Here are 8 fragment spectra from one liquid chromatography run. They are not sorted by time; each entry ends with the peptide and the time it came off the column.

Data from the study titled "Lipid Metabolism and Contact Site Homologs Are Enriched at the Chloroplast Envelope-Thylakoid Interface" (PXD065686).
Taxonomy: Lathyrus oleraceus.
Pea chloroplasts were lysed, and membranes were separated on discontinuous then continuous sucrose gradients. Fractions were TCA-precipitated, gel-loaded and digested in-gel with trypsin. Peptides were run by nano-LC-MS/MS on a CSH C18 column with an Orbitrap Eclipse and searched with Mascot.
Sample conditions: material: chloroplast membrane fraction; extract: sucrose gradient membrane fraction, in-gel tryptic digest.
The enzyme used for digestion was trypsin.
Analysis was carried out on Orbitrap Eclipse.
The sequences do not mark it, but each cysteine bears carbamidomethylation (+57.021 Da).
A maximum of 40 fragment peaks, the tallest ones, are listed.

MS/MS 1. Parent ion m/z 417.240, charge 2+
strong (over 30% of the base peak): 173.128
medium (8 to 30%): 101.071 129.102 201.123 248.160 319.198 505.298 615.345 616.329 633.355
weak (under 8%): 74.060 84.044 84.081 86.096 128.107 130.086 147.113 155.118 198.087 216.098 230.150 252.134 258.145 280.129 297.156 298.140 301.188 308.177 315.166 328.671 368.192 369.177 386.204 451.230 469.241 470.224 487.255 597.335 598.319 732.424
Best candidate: ISNSITAK
Confidence in the match: highly likely, 95%
Marked peaks:
mz,ion
74.06,imm(T)
84.08,imm(K-NH3)
86.10,imm(L/I)
129.10,y1-H2O+
130.09,y1-NH3+
147.11,y1+
173.13,a2+
201.12,b2+
297.16,b3-H2O+
298.14,b3-NH3+
301.19,y3-H2O+
308.18,y6-H2O++
315.17,b3+
319.20,y3+
598.32,b6-H2O+
615.35,y6-H2O+
616.33,b6+
633.36,y6+
tR = 12.3 min

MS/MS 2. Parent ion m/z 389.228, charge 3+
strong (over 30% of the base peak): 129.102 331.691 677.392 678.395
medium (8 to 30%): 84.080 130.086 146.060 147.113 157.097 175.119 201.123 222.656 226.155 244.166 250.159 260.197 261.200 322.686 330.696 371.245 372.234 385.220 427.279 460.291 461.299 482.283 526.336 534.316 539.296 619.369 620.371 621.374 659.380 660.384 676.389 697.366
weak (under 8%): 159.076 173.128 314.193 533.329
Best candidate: DLRPGTGPKPK
Confidence in the match: almost certain, 99%
Marked peaks:
mz,ion
84.08,imm(K-NH3)
129.10,y1-H2O+
130.09,y1-NH3+
147.11,y1+
201.12,a2+
226.16,y2-H2O+
244.17,y2+
314.19,y6++
385.22,b3+
526.34,y5+
539.30,b5+
697.37,b7+
tR = 13.3 min

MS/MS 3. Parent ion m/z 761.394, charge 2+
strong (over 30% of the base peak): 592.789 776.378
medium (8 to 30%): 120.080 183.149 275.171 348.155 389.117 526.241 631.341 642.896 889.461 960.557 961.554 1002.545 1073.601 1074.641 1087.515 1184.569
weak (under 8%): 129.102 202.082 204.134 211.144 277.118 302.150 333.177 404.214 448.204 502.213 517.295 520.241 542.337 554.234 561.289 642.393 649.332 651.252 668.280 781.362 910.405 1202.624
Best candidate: ATFEALISQLDGEK
Confidence in the match: almost certain, 99%
Marked peaks:
mz,ion
120.08,imm(F)
129.10,y1-H2O+
302.15,b3-H2O+
333.18,y3+
348.16,int FEA
448.20,y4+
520.24,b5+
561.29,y5+
776.38,y7+
889.46,y8+
1002.55,y9+
1202.62,y11+
tR = 94.5 min

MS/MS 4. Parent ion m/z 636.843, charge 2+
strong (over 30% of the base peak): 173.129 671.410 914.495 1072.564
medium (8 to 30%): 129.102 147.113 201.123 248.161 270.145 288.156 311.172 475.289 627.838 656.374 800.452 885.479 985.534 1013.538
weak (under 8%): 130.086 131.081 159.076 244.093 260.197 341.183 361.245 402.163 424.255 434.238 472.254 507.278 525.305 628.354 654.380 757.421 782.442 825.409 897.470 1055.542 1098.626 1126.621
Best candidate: SISANEPVNLTK
Confidence in the match: almost certain, 99%
Marked peaks:
mz,ion
129.10,y1-H2O+
130.09,y1-NH3+
131.08,int SA-CO
147.11,y1+
159.08,int SA
173.13,a2+
201.12,b2+
244.09,int NE
248.16,y2+
270.15,b3-H2O+
288.16,b3+
311.17,int PVN
341.18,b4-H2O+
361.25,y3+
402.16,int SANE
424.26,int PVNL
475.29,y4+
525.31,int PVNLT
627.84,precursor-H2O++
654.38,y6-NH3+
671.41,y6+
782.44,y7-H2O+
800.45,y7+
897.47,y8-NH3+
914.50,y8+
985.53,y9+
1055.54,y10-NH3+
1072.56,y10+
Likely also present: SRIDALTQQIK/2 at m/z 636.87, with y2+ 260.20, b4+ 472.25, b6+ 656.37, b7+ 757.42, b8+ 885.48, b9+ 1013.54, b10+ 1126.62
tR = 42.0 min

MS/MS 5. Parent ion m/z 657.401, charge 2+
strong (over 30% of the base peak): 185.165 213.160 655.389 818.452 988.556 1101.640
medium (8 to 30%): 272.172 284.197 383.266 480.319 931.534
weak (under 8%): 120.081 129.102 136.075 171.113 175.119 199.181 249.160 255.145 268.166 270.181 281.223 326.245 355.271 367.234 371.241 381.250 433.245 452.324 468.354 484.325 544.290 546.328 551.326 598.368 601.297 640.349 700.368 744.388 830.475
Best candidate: VIIGLYGNLVPR
Confidence in the match: almost certain, 99%
Marked peaks:
mz,ion
136.08,imm(Y)
171.11,int IG
175.12,y1+
185.17,a2+
213.16,b2+
255.15,y2-NH3+
272.17,y2+
284.20,int IIG
326.25,b3+
355.27,a4+
371.24,y3+
383.27,b4+
484.33,y4+
551.33,y10++
598.37,y5+
655.39,y6+
818.45,y7+
830.48,b8+
931.53,y8+
988.56,y9+
1101.64,y10+
tR = 86.0 min

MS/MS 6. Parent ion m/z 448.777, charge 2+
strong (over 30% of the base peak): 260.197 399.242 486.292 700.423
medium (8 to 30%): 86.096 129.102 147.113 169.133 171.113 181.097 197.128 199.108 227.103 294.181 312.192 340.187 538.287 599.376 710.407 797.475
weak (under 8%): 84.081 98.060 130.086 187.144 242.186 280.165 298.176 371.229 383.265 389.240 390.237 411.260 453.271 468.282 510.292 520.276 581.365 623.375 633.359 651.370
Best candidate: VPTIPEIK
Confidence in the match: almost certain, 99%
Marked peaks:
mz,ion
84.08,imm(K-NH3)
86.10,imm(L/I)
129.10,y1-H2O+
130.09,y1-NH3+
147.11,y1+
169.13,a2+
171.11,int PT-CO
181.10,int PT-H2O
197.13,b2+
199.11,int PT
227.10,int PE
242.19,y2-H2O+
260.20,y2+
280.17,b3-H2O+
294.18,int PTI-H2O
298.18,b3+
312.19,int PTI
340.19,int IPE
371.23,y3-H2O+
383.27,a4+
389.24,y3+
390.24,y7-H2O++
399.24,y7++
411.26,b4+
453.27,int IPEI
468.28,y4-H2O+
486.29,y4+
538.29,int PTIPE
581.37,y5-H2O+
599.38,y5+
651.37,int PTIPEI
700.42,y6+
797.48,y7+
tR = 54.4 min

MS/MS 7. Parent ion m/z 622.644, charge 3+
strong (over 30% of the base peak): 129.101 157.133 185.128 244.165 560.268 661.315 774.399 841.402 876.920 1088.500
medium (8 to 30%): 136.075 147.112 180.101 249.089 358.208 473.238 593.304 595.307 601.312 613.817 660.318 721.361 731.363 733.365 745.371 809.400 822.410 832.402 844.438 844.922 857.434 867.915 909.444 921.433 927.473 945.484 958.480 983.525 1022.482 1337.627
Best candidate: IATDKSEVTM(ox)LTSDNPK
Confidence in the match: almost certain, 99%
Marked peaks:
mz,ion
129.10,y1-H2O+
147.11,y1+
157.13,a2+
185.13,b2+
244.17,y2+
249.09,int TM(ox)
358.21,y3+
473.24,y4+
560.27,y5+
601.31,precursor-CH4SO+++
660.32,y12-H2O++
661.32,y6+
733.37,y13++
745.37,b7+
774.40,y7+
809.40,y15-CH4SO++
832.40,y15-H2O++
841.40,y15++
844.44,b8+
844.92,y16-CH4SO++
857.43,y8-CH4SO+
867.92,y16-H2O++
876.92,y16++
921.43,y8+
927.47,b9-H2O+
945.48,b9+
958.48,y9-CH4SO+
1022.48,y9+
1337.63,y12+
tR = 38.2 min

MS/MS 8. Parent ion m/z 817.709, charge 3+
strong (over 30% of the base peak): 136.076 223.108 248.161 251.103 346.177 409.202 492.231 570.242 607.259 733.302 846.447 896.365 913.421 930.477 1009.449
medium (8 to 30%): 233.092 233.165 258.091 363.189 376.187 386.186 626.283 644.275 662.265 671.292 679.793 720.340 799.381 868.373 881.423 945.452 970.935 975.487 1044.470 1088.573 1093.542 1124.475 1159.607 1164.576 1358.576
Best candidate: YSLFDPCKEM(ox)AYIPLDEDTK
Confidence in the match: almost certain, 99%
Marked peaks:
mz,ion
136.08,imm(Y)
223.11,a2+
233.09,b2-H2O+
248.16,y2+
251.10,b2+
258.09,int PC
346.18,b3-H2O+
363.19,y3+
376.19,int LFD
386.19,int PCK
409.20,y7++
492.23,y4+
570.24,int PLDED
607.26,y5+
626.28,b5+
644.28,b10++
662.27,int PCKEM(ox)
671.29,int PLDEDT
679.79,b11++
720.34,y6+
733.30,int PCKEM(ox)A
799.38,y7-H2O+
881.42,y15-CH4SO++
913.42,y15++
930.48,y8+
970.94,y16++
1044.47,y17++
1093.54,y9+
1164.58,y10+
1358.58,b11+
tR = 84.5 min